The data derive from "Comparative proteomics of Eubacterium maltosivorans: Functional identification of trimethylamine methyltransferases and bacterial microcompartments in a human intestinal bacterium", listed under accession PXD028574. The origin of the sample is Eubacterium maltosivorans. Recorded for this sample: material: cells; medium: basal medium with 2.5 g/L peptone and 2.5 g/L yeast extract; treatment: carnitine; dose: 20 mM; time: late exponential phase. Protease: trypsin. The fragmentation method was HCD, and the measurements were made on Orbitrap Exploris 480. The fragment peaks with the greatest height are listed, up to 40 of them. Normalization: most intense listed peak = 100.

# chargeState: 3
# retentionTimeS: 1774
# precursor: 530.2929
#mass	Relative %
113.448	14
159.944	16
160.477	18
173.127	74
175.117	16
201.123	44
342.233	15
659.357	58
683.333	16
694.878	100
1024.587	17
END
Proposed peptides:
  SLAYSILFRHPER, probability 0.90
Calculated monoisotopic mass: 1587.8522 Da
Mass error: +3.0 ppm
Share of listed intensity explained: 75%
Bond coverage: 3 of 12
Protein match: Phenylalanine--tRNA ligase beta subunit (pheT, A0A4P9C4R1)
Residues: 754-766
Taxon: Eubacterium maltosivorans
Observed mass: 1587.857 Da
Residues whose order the peaks leave open: S1-L2, Y4-E12
Peaks accounted for:
m/z 173.127: a2
m/z 175.117: y1
m/z 201.123: b2
m/z 659.357: y10^2
m/z 694.878: y11^2